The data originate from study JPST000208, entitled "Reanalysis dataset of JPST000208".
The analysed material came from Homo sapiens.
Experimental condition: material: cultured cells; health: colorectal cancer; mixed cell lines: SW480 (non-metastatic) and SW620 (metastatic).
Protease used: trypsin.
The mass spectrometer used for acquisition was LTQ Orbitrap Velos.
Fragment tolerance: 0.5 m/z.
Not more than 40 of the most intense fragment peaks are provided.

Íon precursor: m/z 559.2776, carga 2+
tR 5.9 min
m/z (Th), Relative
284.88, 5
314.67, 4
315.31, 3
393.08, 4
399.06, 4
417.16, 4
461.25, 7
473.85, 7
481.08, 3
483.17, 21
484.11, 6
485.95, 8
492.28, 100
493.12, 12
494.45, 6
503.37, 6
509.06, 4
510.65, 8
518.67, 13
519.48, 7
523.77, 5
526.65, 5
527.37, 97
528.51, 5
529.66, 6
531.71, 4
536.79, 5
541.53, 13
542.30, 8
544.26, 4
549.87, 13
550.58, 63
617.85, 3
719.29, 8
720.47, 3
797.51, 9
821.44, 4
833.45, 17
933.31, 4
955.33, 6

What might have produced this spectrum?
M(ox)HNSEISKR
Assignment confidence: very high, 98%
Lower-ranked matches: none

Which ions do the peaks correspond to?
550.58 parent-18^2+; 833.45 y(7); 485.95 b(4) or y(8)^2+; 719.29 y(6); 503.37 y(4); 284.88 b(2); 417.16 y(7)^2+; 399.06 b(3); 720.47 y(6) isotope

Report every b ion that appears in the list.
b2 and b3.